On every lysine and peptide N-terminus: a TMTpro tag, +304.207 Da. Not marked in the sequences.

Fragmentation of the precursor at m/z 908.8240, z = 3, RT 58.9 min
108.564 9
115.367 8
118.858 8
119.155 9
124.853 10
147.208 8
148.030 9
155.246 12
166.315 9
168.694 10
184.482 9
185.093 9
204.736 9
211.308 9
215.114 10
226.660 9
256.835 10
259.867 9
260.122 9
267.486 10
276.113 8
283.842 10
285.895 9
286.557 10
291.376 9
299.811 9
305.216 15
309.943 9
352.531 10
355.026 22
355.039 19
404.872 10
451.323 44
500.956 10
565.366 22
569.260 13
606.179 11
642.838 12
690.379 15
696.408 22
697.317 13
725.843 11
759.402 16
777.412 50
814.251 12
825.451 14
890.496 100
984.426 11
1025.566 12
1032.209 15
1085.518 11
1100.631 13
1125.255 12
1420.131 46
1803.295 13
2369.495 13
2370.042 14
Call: QEQSLPIDENQLSLEMNK
Conf.: 99%
Elemental formula: C104[13C]14H196N26[15N]4O40S
Theoretical neutral mass: 2723.4297 Da
Error: +7.5 ppm
Share of listed intensity explained: 41%
Cleavages seen: 9 of 17
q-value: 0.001
Source protein: Neprilysin (Mme, Q61391)
Location: 258-275
Protein's organism: Mus musculus
Residues whose order the peaks leave open: Q1-Q3, P6-I7, D8-L12, S13-L14
Identified fragments: tag ion = 305.216; y1 = 451.323; y2 = 565.366; int PIDEN = 569.260; b3 = 690.379; y3 = 696.408; int PIDENQ = 697.317; b4-H2O = 759.402; b4 = 777.412; y4 = 825.451; b5 = 890.496; y6 = 1025.566; b7 = 1100.631

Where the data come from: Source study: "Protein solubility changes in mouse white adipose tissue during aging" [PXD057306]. The sample was prepared from Mus musculus. The study examines how protein solubility (the insoluble proteome) changes in mouse white adipose tissue with aging. Soluble and insoluble tissue fractions were labeled with 18-plex TMT, pooled into one mix, and analyzed as a series of basic pH reverse phase fractions. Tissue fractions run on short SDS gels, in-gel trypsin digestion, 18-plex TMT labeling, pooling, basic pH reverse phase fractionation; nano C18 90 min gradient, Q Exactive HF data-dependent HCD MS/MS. Conditions of this sample: run type: fraction series; material: white adipose tissue; fraction: basic pH reverse phase fraction 26. Digest: trypsin. Setup: Q Exactive HF, HCD.